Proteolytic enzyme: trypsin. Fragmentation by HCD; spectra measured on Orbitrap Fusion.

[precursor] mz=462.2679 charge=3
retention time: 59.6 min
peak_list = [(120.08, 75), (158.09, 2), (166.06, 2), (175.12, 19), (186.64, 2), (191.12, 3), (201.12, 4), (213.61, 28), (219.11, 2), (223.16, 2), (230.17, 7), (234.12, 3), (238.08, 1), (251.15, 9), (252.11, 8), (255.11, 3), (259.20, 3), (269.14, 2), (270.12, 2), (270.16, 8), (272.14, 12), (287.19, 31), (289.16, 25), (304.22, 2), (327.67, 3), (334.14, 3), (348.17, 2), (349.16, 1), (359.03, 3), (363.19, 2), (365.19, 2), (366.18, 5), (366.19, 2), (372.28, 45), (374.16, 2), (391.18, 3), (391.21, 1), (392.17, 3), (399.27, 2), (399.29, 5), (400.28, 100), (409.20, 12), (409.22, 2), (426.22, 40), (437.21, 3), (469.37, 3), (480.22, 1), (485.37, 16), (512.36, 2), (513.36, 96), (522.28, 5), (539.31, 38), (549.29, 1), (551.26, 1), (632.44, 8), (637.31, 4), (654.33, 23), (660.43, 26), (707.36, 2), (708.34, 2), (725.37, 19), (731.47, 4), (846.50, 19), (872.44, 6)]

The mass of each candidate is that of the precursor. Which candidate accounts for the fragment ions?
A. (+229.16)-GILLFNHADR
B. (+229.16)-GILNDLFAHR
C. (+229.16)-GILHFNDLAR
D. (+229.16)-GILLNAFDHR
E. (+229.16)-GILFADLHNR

It is E, (+229.16)-GILFADLHNR.

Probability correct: 99%
Marked peaks: Imm-F = 120.08, y1-NH3 = 158.09, y1 = 175.12, internal FA-CO = 191.12, y3++ = 213.61, internal FA = 219.11, internal LH-CO = 223.16, tag ion = 230.17, internal LH = 251.15, internal HN = 252.11, a1 = 259.20, y4++ = 270.16, y2-NH3 = 272.14, b1 = 287.19, y2 = 289.16, y5++ = 327.67, internal FAD = 334.14, y6++ = 363.19, internal LHN = 365.19, internal DLH = 366.18, a2 = 372.28, b2 = 400.28, y3-NH3 = 409.20, y3 = 426.22, internal ADLH = 437.21, internal DLHN = 480.22, a3 = 485.37, b3 = 513.36, y4-NH3 = 522.28, y4 = 539.31, a4 = 632.44, y5-NH3 = 637.31, y5 = 654.33, b4 = 660.43, y6-H2O = 707.36, y6-NH3 = 708.34, y6 = 725.37, b5 = 731.47, b6 = 846.50, y7 = 872.44